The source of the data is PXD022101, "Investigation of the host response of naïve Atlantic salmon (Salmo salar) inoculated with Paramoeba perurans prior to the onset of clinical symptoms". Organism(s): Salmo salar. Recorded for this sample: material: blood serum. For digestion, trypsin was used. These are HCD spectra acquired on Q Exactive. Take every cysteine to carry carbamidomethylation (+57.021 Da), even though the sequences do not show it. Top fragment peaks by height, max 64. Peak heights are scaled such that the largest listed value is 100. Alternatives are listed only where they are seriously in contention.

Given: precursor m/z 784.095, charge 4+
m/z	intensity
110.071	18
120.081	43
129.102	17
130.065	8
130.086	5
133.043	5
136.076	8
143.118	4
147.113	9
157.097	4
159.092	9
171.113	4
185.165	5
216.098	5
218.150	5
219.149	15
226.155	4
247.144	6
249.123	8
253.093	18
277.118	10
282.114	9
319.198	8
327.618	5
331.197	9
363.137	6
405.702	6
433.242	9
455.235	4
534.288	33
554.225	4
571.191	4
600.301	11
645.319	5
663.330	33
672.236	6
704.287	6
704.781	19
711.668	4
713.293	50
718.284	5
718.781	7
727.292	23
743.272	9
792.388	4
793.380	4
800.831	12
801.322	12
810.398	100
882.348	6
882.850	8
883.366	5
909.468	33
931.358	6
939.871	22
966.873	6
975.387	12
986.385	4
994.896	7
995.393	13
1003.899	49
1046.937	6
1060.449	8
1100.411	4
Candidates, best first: none found
Precursor neutral mass: 3132.351 Da